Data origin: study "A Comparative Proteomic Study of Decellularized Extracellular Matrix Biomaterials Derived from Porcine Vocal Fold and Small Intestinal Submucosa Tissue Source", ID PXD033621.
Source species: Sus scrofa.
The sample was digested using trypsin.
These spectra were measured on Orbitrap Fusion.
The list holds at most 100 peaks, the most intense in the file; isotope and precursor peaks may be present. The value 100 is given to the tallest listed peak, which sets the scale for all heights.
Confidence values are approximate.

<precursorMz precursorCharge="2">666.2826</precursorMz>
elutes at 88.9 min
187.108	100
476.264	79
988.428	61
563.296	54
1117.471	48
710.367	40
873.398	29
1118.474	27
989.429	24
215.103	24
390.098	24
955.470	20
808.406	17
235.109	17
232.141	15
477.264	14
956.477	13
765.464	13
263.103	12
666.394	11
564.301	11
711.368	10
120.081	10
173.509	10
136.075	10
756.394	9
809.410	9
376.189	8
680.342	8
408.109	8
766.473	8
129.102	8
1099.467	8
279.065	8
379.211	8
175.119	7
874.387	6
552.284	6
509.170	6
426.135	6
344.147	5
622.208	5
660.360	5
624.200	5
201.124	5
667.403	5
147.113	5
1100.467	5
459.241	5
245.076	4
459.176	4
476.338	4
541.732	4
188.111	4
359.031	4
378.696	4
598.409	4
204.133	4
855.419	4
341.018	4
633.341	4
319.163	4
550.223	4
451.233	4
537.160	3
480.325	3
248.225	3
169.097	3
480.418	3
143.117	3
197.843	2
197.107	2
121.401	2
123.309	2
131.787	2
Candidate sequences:
1. DVEDM[Dioxidation]FSPFGR [highly likely, 90%]
Mods: dioxidation on M5; Calculated monoisotopic mass: 1330.5500 Da; Matched intensity: 71%; Bonds covered: 9 of 10; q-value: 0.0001; From protein: ELAV-like protein (ELAVL1, A0A8D1MVT4); Observed mass: 1330.551 Da; Order not shown by the fragments: D1-V2
Labelled peaks: 187.108 -> a2; 476.264 -> y4; 988.428 -> y8; 563.296 -> y5; 1117.471 -> y9; 710.367 -> y6; 873.398 -> y7; 1118.474 -> y9 iso1; 989.429 -> y8 iso1; 215.103 -> b2; 390.098 -> EDM[Dioxidation]-H2O internal; 235.109 -> FS internal; 232.141 -> y2; 477.264 -> y4 iso1; 564.301 -> y5 iso1; 711.368 -> y6 iso1; 120.081 -> imm(F); 408.109 -> EDM[Dioxidation] internal; 1099.467 -> y9-H2O; 279.065 -> DM[Dioxidation] internal; 379.211 -> y3; 175.119 -> y1; 426.135 -> DM[Dioxidation]F internal; 344.147 -> b3; 622.208 -> b5; 1100.467 -> y9-H2O iso1; 459.241 -> y4-NH3; 245.076 -> ED internal; 459.176 -> b4; 188.111 -> a2 iso1